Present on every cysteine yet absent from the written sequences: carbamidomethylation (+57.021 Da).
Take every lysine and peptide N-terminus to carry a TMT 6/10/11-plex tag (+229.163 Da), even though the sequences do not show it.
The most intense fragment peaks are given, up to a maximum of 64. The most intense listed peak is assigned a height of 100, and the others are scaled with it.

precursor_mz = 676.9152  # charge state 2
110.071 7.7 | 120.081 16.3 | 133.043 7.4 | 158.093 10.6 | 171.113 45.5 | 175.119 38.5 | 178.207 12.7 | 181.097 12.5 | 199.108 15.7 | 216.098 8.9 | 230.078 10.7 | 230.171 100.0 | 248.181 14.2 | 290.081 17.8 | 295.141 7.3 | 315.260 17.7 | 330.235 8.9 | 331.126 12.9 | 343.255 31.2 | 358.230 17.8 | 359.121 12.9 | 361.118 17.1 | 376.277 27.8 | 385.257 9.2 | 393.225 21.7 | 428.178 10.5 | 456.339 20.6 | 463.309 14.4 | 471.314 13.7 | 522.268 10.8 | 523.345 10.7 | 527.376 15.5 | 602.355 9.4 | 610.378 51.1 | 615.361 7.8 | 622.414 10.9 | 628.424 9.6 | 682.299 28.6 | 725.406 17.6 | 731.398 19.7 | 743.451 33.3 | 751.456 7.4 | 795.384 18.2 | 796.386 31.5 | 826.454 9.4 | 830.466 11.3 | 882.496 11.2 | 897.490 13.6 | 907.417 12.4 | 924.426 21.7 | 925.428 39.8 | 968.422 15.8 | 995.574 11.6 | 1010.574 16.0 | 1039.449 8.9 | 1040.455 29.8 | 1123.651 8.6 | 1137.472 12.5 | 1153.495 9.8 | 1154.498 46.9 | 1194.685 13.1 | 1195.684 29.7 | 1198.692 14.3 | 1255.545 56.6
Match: LLATDFSK
Certainty: 0.99
Mods: only the fixed ones
Monoisotopic mass: 1351.8117 Da
Precursor mass error: +3.1 ppm
Explained intensity: 32%
Cleavages seen: 7 of 7
From protein: Protein AMBP (AMBP, E1CJT2)
Location: 219-226
Taxon: Felis catus
Residues whose order the peaks leave open: none
Ions assigned:
230.171 whole tag
610.378 y3+
743.451 b5+
343.255 b1+
376.277 y1+
456.339 b2+
315.260 a1+
725.406 y4+
120.081 immonium F
1010.574 y7+
527.376 b3+
463.309 y2+
897.490 y6+
628.424 b4+
826.454 y5+

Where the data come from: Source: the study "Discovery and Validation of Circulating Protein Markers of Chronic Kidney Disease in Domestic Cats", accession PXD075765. Sample organism: Felis catus. The protease here was trypsin. Mass spectrometer: Orbitrap Fusion Lumos.